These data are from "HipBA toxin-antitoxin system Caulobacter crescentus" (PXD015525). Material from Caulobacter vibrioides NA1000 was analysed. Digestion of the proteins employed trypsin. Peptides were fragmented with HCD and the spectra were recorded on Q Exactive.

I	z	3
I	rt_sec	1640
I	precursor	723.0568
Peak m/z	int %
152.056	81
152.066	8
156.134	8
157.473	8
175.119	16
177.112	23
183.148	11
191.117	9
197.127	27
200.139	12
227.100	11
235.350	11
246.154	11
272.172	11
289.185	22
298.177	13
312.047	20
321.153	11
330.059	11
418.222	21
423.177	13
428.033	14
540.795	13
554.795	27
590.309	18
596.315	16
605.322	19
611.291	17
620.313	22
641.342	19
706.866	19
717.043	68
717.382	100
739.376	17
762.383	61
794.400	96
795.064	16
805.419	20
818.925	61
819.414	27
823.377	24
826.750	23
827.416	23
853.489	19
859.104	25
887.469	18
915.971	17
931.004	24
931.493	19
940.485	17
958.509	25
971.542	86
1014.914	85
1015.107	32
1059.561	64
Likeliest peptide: APIRDLFSAHTADQLIEAAK
Estimated probability: 90%
PTMs: none
Monoisotopic mass: 2166.1433 Da
Mass error: +2.4 ppm
Backbone bonds with an ion: 8 of 19
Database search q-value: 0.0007
Protein: 2-dehydro-3-deoxygluconokinase (CCNA_01110, A0A0H3C5K3)
Protein's organism: Caulobacter vibrioides
Measured neutral mass: 2166.149 Da
Assigned peaks: 200.139 is y2-H2O, 289.185 is y3, 418.222 is y4, 554.795 is b10++, 590.309 is y11-NH3++, 596.315 is b11-H2O++, 605.322 is b11++, 717.043 is prec-H2O+++, 717.382 is prec-NH3+++, 762.383 is b14++, 818.925 is b15++, 887.469 is y8, 931.493 is b17-NH3++, 958.509 is y9, 971.542 is b9, 1059.561 is y10